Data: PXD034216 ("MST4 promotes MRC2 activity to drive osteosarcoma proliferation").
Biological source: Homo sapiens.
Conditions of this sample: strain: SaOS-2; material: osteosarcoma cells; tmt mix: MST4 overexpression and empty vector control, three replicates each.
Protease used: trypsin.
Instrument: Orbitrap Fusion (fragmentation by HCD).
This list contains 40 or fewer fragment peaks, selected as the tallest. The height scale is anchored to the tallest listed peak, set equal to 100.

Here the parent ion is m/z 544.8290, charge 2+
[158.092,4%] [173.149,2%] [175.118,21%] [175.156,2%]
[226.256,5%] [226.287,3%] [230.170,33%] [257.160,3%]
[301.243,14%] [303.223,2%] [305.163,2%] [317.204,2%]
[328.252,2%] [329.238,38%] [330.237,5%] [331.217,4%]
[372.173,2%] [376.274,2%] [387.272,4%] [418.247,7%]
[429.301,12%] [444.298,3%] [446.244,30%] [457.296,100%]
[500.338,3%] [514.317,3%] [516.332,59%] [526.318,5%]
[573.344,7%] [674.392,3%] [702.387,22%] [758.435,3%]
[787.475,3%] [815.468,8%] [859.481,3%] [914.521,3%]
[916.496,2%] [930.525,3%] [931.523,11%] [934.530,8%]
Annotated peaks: 175.118: y1, 387.272: y3, 758.435: y6, 331.217: b1, 444.298: b2, 573.344: b3, 702.387: b4, 815.468: b5, 158.092: y1-NH3, 257.160: y2-NH3, 303.223: a1, 674.392: a4, 787.475: a5, 230.170: cleaved tag
Potential peptides:
#1 (tmt)-TLEEIVR - high
Modified residues: a TMT 6/10/11-plex tag on the N-terminus | Formula: C45[13C]4H86N11[15N]O15 | Theoretical neutral mass: 1087.6440 Da | Precursor mass error: -0.5 ppm | Intensity explained: 27% | Bond coverage: 6 of 6 | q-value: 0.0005 | From protein: Type II inositol 1,4,5-trisphosphate 5-phosphatase (INPP5B, P32019) | Residues: 651-657 | Species: Homo sapiens | Measured neutral mass: 1087.643 Da | Order not fixed by the main ion series: none